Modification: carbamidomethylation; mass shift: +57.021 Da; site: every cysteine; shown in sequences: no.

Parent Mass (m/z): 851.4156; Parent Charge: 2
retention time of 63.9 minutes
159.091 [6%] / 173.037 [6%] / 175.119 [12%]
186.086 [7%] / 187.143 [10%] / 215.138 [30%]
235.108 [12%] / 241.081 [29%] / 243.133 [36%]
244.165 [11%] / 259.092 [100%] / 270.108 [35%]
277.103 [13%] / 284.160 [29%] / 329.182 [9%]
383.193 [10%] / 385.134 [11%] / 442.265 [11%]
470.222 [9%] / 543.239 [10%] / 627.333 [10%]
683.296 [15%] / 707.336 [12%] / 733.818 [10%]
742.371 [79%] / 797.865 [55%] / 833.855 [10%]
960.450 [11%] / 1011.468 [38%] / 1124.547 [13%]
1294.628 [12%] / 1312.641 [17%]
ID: AKELGQDPGDISTIEE, fairly high, 90%
Mods: none; Elemental formula: C71H116N18O30; Monoisotopic mass: 1700.8105 Da; Error: +3.6 ppm; Intensity explained: 66%; Bond coverage: 7 of 15; Source protein: Acetate--CoA ligase (acsA, A0A0K2GF43); Location: 614-629; Precursor neutral mass: 1700.817 Da; Residues whose order the peaks leave open: A1-E3, G5-D7, P8-D10, S12-T13
Assignments: 277.103 y2, 960.450 y9, 329.182 b3, 442.265 b4, 742.371 b7, 1011.468 b10, 1124.547 b11, 1312.641 b13, 259.092 y2-H2O, 1294.628 b13-H2O, 186.086 internal GQ, 187.143 internal TI-CO, 215.138 internal TI, 243.133 internal EL, 270.108 internal DPG, 383.193 internal PGDI, 385.134 internal DPGD, 470.222 internal PGDIS

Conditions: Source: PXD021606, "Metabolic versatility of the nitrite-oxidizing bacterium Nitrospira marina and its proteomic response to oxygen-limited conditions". Organism of origin: Nitrospira marina Nb-295. Sample details: strain: Nb-295; material: cells. Proteins were proteolysed with trypsin. Spectra from Q Exactive.